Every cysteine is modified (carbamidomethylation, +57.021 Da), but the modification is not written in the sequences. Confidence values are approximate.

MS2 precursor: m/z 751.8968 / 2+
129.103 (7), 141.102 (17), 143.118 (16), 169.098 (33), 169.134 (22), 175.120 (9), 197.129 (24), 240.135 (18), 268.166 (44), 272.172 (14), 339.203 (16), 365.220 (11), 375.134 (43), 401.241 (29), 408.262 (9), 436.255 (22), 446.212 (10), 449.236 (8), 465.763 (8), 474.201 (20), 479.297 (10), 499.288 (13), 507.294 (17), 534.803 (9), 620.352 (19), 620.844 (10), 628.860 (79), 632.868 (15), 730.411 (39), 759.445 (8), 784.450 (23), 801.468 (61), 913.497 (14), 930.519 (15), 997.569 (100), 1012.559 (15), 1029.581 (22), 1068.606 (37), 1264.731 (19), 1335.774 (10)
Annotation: {"y1 +R": 175.12, "y2 +P": 272.17, "y6": 801.47, "y6²⁺": 401.24, "y7 +E": 930.52, "y7²⁺": 465.76, "y8 +V": 1029.58, "y10²⁺ +QV": 628.86, "b3 +MDQ": 375.13, "b4 +V": 474.20, "y6-NH3": 784.45, "y7-NH3": 913.50, "y8-NH3": 1012.56, "y10-NH3²⁺": 620.35}
Possible peptides:
1. MDQVVEPYIRPR, confident, 99%
PTMs: none | Precursor mass error: +5.3 ppm | Intensity explained: 40% | Backbone bonds with an ion: 7 of 11

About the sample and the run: The sample was sourced from Burkholderia sp. H5.7(2011). Conditions of this sample: strain: SRS-46; genome: SAMN08567954; material: cells; treatment: untreated (no uranium); dose: 0 µM uranium; time: 1 day; medium: 4 M medium with 0.04% yeast extract. For digestion, trypsin was used. Which instrument? Q Exactive.